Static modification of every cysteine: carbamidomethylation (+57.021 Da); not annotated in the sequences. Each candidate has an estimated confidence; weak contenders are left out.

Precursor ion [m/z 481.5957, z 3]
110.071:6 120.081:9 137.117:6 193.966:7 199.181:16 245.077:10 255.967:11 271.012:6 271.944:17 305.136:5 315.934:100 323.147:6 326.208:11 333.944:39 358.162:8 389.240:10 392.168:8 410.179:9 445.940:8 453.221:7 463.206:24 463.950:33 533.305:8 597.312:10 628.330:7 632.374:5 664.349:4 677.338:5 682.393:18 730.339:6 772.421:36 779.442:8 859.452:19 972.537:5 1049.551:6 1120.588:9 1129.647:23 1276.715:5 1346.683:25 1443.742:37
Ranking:
1. LLDELSPNTAPHK[Label:13C(6)15N(2)] (0.85)
Modified residues: a heavy SILAC label on K13 | Source protein: Ferrochelatase, mitochondrial (FECH, P22830) | Location: 146-158 | Taxon: Homo sapiens | Residues the ladder does not order: L1-E4, P7-A10, P11-K13
Annotated peaks: y7 = 772.421; y8 = 859.452; a2 = 199.181; y3 = 389.240; Imm-H = 110.071; y1-H2O = 137.117; y9 = 972.537

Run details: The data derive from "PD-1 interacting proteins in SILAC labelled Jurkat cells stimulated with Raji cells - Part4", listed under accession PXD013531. Origin (species): Homo sapiens. Sample conditions: strain: Jurkat T cells with heavy-labelled Raji B cells; material: PD-1-OST affinity-purified complexes from cell lysate; extract: Strep-Tactin affinity purification. Enzyme: trypsin. Recorded on Orbitrap Fusion Lumos. The peak lists were processed by MaxQuant, which moves fragments of known charge to their 1+ m/z.